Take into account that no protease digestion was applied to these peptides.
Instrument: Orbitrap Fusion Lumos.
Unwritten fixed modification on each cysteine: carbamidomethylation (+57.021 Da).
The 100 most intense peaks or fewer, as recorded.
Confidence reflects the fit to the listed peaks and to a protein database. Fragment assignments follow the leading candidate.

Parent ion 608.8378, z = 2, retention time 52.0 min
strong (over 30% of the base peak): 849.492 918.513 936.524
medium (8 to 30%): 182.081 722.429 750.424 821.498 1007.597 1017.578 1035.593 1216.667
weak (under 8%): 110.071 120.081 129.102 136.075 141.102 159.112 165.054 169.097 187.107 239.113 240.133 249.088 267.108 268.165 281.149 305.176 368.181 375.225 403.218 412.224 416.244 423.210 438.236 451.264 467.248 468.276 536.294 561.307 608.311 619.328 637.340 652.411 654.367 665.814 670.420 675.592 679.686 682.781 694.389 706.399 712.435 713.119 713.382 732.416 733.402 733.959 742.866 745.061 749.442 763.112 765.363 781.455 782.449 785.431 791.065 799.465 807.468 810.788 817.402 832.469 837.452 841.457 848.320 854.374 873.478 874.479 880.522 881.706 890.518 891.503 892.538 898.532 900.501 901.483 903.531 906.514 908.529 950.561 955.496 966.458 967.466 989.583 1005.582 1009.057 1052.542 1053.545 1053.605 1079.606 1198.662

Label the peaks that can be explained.
182.081 y1 +Y; 281.149 y2 +V; 368.181 y3 +S; 467.248 y4 +V; 950.561 y8; 1079.606 y9 +E; 267.108 b2 +HE; 423.210 b3 +R; 536.294 b4 +L; 637.340 b5 +T; 750.424 b6 +L; 849.492 b7 +V; 936.524 b8 +S; 1035.593 b9 +V; 619.328 b5-H2O; 732.416 b6-H2O; 733.402 b6-NH3; 832.469 b7-NH3; 416.244 b7-H2O²⁺; 918.513 b8-H2O; 1017.578 b9-H2O; 239.113 a2; 722.429 a6; 821.498 a7; 908.529 a8; 1007.597 a9; 1216.667 precursor; 159.112 int VS-CO; 169.097 int VS-H2O; 187.107 int VS; 110.071 Imm-H; 136.075 Imm-Y

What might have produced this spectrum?
HERLTLVSVY
Conf.: near certain, 99%
Looks chimeric with: YPNFKDIRY/2 at m/z 608.31, with 451.264 y3; 694.389 y5; 841.457 y6; 955.496 y7